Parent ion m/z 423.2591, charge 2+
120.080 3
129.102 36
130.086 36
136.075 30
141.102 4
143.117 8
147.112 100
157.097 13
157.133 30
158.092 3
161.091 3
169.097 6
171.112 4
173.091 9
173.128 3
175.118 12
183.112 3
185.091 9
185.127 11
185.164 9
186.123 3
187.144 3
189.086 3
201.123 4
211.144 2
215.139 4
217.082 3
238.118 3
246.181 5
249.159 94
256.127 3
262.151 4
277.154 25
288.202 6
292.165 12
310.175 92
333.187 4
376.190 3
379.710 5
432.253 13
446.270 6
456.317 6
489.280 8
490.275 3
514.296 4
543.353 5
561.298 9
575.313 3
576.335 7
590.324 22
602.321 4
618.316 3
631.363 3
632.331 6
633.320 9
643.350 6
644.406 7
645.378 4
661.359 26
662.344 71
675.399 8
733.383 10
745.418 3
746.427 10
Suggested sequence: VAVTQLSK
Assignment confidence: 0.95
Modified residues: none; Molecular formula: C37H68N10O12; Precursor mass error: +2.2 ppm; Share of listed intensity explained: 24%; Backbone bonds with an ion: 4 of 7; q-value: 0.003; Residues the ladder does not order: T4-S7
Annotation: 129.102 [y1-H2O+]; 130.086 [y1-NH3+]; 143.117 [a2+]; 147.112 [y1+]; 171.112 [b2+]; 576.335 [y5+]; 675.399 [y6+]; 746.427 [y7+]

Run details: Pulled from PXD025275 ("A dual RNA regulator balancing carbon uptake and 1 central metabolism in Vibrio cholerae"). Derived from Vibrio cholerae O1 biovar El Tor str. N16961. Anti-FLAG co-immunoprecipitation from mid-log LB cultures; SP3 cleanup, reduction, alkylation, trypsin digestion; nanoLC on Acclaim PepMap C18 (50 cm) coupled to Q Exactive Plus; Proteome Discoverer SequestHT search. Experimental condition: material: cell lysate immunoprecipitate; genotype: wild type with empty vector control; treatment: anti-FLAG pull-down; medium: LB; time: mid-log phase. enzyme=trypsin. Acquisition details: instrument Q Exactive Plus, fragmentation HCD.